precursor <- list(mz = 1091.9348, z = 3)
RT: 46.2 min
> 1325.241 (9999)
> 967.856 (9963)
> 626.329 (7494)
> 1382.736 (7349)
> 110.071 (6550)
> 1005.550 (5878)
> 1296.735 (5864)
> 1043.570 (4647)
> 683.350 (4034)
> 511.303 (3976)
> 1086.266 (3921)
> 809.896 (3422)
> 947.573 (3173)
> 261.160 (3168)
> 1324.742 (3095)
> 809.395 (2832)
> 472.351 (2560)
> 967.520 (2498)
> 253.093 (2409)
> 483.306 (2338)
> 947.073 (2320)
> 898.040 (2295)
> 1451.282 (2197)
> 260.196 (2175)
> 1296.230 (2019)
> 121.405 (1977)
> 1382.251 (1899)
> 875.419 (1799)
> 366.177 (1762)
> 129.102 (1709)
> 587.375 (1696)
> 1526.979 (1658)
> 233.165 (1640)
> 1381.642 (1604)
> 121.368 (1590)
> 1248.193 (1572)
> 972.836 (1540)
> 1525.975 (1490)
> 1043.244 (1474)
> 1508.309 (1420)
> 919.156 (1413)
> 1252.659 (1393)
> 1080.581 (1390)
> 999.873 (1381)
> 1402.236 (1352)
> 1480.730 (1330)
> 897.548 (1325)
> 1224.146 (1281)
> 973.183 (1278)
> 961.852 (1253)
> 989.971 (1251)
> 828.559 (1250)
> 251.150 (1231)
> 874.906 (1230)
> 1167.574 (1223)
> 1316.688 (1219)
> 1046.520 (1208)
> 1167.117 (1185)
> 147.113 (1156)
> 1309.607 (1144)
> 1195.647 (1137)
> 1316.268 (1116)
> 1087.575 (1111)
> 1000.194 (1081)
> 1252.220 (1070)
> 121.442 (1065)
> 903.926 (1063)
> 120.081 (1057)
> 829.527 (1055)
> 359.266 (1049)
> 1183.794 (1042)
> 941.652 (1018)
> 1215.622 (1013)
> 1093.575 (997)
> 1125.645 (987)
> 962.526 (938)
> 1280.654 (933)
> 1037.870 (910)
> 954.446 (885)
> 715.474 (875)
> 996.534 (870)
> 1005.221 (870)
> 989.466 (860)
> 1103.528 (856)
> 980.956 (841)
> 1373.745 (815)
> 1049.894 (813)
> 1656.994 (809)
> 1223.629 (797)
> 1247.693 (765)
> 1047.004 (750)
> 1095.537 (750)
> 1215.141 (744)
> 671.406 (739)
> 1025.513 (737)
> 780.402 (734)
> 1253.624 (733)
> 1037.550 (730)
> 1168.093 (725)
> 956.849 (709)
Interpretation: FLLHDGPPFANGDVHMGTALNKILKDLVLK, probability 0.99
Modifications: none; Precursor error: +2.5 ppm; Explained intensity: 50%; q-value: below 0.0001; Protein: Isoleucine--tRNA ligase (ileS, B2UM84); Taxon: Akkermansia muciniphila; Neutral mass: 3272.783 Da
Identified fragments:
- 110.07: H immonium
- 120.08: F immonium
- 129.10: y1-H2O
- 147.11: y1
- 233.17: a2
- 260.20: y2
- 261.16: b2
- 359.27: y3
- 366.18: internal LHD
- 472.35: y4
- 483.31: a4
- 511.30: b4
- 587.38: y5
- 626.33: b5
- 683.35: b6
- 715.47: y6
- 780.40: b7
- 809.40: b15 2+
- 809.90: b15 2+ isotope
- 828.56: y7
- 874.91: b16 2+
- 897.55: y16 2+
- 941.65: y8
- 947.07: y17 2+
- 947.57: y17 2+ isotope
- 967.52: y27 3+
- 980.96: b19-NH3 2+
- 989.47: b19 2+
- 989.97: b19 2+ isotope
- 1005.22: y28 3+
- 1086.27: p-NH3 3+
- 1125.65: y21 2+
- 1183.79: y10
- 1223.63: b23 2+
- 1247.69: y23 2+
- 1248.19: y23 2+ isotope
- 1296.23: y24 2+
- 1296.74: y24 2+ isotope
- 1324.74: y25 2+
- 1373.75: y26-NH3 2+
- 1381.64: b13
- 1382.25: y26 2+
- 1480.73: b14
- 1525.98: y14
- 1526.98: y14 isotope
- 1656.99: y15

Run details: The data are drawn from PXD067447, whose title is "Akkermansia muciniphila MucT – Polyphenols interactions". The biological source of the sample is Akkermansia muciniphila ATCC BAA-835. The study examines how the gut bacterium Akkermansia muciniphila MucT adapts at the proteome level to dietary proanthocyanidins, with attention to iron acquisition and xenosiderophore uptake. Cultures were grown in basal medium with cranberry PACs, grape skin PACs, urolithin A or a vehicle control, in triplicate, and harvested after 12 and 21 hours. Experimental condition: strain: MucT (ATCC BAA-835); material: cells; medium: basal medium; treatment: vehicle control; time: 12 h. Protease used: trypsin. Instrument: Orbitrap Exploris 480, HCD.